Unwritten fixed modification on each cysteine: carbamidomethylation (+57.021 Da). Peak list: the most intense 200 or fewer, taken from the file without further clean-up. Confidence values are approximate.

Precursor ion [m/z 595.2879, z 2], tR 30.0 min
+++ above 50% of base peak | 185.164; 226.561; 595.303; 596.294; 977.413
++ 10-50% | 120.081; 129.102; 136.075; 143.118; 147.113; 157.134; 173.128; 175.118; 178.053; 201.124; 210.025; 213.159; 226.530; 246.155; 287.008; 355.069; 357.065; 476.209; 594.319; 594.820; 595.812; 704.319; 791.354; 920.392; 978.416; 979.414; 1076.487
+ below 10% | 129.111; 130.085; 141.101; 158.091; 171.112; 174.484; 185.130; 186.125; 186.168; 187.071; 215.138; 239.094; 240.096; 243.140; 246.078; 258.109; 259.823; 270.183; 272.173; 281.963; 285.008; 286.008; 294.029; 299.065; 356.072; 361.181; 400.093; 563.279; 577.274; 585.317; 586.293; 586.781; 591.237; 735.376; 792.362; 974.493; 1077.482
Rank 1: IVGESLDDDAR
How sure: near certain
Modified residues: none
Calculated monoisotopic mass: 1188.5622 Da
Precursor mass error: -0.8 ppm
Matched intensity: 45%
Backbone bonds with an ion: 10 of 10
Precursor neutral mass: 1188.561 Da
Explained peaks: 158.091 y1-NH3, 173.128 internal-SL-CO, 175.118 y1, 185.164 a2, 186.168 a2 M+1, 187.071 internal-GE, 201.124 internal-SL, 213.159 b2, 246.155 y2, 270.183 b3, 361.181 y3, 476.209 y4, 591.237 y5, 704.319 y6, 791.354 y7, 792.362 y7 M+1, 920.392 y8, 977.413 y9, 978.416 y9 M+1, 979.414 y9 M+2, 1076.487 y10, 1077.482 y10 M+1

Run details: Experimental condition: material: tomb wall material. The peptides come from proteins digested with trypsin. Spectra were acquired on Orbitrap Exploris 480.